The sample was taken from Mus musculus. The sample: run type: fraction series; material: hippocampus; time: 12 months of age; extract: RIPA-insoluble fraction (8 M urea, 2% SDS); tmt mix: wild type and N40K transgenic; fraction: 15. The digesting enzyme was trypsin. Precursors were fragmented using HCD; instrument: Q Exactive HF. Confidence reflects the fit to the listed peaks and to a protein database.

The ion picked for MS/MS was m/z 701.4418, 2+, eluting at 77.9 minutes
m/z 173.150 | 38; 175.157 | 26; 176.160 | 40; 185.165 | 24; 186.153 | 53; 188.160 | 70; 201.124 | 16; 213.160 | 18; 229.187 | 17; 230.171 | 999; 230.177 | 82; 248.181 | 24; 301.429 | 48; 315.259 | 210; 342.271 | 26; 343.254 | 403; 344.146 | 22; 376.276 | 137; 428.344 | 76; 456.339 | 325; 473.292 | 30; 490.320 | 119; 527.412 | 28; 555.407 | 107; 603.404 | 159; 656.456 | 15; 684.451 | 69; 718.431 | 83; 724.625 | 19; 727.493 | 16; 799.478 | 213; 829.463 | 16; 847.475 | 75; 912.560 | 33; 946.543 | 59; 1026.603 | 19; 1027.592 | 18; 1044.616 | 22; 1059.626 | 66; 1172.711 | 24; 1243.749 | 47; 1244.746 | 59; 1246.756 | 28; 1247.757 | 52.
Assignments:
- whole tag, 230.171
- b1, 343.254
- b2, 456.339
- b5, 799.478
- a1, 315.259
- y3, 603.404
- y1, 376.276
- y2, 490.320
- b3, 555.407
- y4, 718.431
- a2, 428.344
- y5, 847.475
- b4, 684.451
- y7, 1059.626
- y6, 946.543
- b6, 912.560
- y2-NH3, 473.292
- a3, 527.412
- int. LV-CO, 185.165
- int. VED, 344.146
- b7, 1026.603
- int. LV, 213.160
- y5-H2O, 829.463
- a4, 656.456
Peptide: [TMT6plex]-LLVEDLNK[TMT6plex], probability 0.99
Modified residues: a TMT 6/10/11-plex tag on the N-terminus and a TMT 6/10/11-plex tag on K8
Calculated mass: 1400.8645 Da
Matched intensity: 82%
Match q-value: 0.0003
From protein: Zinc transporter ZIP10 (Slc39a10, Q6P5F6)
Observed mass: 1400.869 Da
Order not shown by the fragments: none